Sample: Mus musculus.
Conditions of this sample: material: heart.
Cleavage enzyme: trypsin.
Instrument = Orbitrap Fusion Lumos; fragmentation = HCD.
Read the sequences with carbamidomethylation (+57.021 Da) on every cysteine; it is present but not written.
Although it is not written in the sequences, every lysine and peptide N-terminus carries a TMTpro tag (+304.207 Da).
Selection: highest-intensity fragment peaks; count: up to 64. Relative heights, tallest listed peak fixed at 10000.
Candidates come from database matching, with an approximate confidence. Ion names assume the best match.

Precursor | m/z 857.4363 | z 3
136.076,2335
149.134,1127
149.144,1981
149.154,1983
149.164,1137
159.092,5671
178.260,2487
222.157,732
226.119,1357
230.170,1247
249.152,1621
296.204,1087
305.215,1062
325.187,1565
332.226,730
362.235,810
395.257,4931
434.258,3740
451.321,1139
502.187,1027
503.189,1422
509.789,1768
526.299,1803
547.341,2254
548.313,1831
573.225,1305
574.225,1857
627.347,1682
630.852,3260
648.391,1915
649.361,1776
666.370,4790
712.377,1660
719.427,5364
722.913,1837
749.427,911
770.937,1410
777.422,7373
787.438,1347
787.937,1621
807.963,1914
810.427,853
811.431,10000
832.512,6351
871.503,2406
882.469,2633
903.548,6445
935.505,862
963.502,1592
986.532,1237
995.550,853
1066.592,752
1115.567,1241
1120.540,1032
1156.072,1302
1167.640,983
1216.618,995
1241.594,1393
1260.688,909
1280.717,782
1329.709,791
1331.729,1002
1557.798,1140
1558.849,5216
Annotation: Imm-Y at 136.076; Imm-W at 159.092; tag ion at 305.215; int. PQV at 325.187; b1 at 362.235; b2 at 548.313; b3 at 649.361; a4 at 749.427; b4 at 777.422; y8 at 871.503; a5 at 935.505; b5 at 963.502; y9 at 986.532; y10 at 1115.567; y11 at 1216.618; b7 at 1241.594; y12 at 1329.709
ID: GWTQWYDLTEDGTRPQVIT
Match probability: 99%
Modified residues: only the fixed ones
Elemental formula: C110[13C]7H173N27[15N]2O36
Mass error: +3.8 ppm
Protein match: Extended synaptotagmin-2 (Esyt2, Q3TZZ7)
Organism: Mus musculus
Neutral mass: 2569.287 Da